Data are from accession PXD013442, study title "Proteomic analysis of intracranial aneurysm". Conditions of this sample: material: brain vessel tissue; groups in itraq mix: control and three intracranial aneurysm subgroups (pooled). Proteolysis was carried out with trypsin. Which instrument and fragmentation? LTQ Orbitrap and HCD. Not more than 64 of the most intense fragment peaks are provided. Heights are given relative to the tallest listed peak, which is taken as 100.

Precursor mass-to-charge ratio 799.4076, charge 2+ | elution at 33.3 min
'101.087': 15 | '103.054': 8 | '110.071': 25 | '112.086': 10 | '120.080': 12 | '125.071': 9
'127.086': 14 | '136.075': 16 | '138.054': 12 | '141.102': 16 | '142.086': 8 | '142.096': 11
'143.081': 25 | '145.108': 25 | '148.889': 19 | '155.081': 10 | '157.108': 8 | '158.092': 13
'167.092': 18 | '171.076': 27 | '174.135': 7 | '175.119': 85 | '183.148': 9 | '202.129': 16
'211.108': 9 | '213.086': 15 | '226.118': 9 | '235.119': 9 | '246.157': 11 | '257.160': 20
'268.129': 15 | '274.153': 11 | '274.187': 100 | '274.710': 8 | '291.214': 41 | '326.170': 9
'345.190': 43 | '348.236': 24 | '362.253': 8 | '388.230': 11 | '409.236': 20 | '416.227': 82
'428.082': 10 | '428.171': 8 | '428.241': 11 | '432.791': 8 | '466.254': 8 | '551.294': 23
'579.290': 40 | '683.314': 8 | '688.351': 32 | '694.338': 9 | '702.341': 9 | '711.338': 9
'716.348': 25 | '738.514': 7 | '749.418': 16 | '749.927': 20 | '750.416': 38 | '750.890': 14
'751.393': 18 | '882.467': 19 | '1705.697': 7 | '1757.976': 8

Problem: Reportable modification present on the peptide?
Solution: Yes, the peptide bears an iTRAQ 4-plex tag on the N-terminus.

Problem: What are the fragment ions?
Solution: 110.071 immonium H, 112.086 immonium R-NH3, 136.075 immonium Y, 143.081 internal-AA, 145.108 intact tag, 157.108 y1-H2O+, 158.092 y1-NH3+, 175.119 y1+, 213.086 internal-PD, 235.119 internal-HP, 246.157 a1+, 257.160 y2-NH3+, 274.153 b1+, 274.187 y2+, 326.170 internal-PEV, 345.190 b2+, 388.230 a3+, 416.227 b3+, 551.294 a4+, 579.290 b4+, 688.351 a5+, 716.348 b5+, 882.467 y8+

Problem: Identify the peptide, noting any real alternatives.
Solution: [iTRAQ4plex]-EAAYHPEVAPDVR
Conf.: firm